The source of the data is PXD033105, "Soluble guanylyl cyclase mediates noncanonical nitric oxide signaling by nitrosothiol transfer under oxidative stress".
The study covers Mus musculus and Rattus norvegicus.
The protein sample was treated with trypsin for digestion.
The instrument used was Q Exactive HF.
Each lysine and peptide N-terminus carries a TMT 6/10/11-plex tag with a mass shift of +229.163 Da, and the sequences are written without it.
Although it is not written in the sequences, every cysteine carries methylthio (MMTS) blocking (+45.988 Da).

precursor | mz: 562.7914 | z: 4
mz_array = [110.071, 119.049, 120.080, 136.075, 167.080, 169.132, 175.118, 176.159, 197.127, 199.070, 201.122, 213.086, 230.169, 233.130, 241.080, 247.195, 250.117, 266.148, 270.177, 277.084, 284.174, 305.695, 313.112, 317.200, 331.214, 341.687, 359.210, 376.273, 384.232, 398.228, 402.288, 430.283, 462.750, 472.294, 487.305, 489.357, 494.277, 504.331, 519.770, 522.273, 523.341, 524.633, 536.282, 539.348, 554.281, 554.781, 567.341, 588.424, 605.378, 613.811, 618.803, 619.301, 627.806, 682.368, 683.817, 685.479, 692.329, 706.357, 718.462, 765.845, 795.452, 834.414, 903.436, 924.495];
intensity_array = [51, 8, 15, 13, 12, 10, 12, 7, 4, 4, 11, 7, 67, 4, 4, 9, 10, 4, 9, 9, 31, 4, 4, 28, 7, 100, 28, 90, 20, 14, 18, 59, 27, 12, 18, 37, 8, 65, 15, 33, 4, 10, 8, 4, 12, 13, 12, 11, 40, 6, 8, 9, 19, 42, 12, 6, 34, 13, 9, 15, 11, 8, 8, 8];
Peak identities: 376.273 y1 +K, 504.331 y2 +Q, 605.378 y3 +T, 718.462 y4 +L, 317.200 b1 +S, 430.283 b2 +I, 567.341 b3 +H, 284.174 b3(2+), 682.368 b4 +D, 341.687 b4(2+), 795.452 b5 +I, 398.228 b5(2+), 924.495 b6 +E, 462.750 b6(2+), 519.770 b7(2+) +N, 627.806 b9(2+) +SE, 692.329 b10(2+) +E, 765.845 b11(2+) +M[+15.9949], 487.305 y2-NH3, 554.281 b8-H2O(2+), 618.803 b9-H2O(2+), 683.817 b10-NH3(2+), 402.288 a2, 539.348 a3, 277.084 int(EM[+15.9949]), 110.071 imm. H, 230.169 whole tag, 554.781 b8-H2O(2+) 13C, 619.301 b9-H2O(2+) 13C
Proposed sequence: SIHDIENSEEM[+15.9949]LTQK (99%)
Mods: oxidation on M11
Chemical formula: C89[13C]8H160N22[15N]2O34S
Error: -4.2 ppm
Bond coverage: 13 of 14
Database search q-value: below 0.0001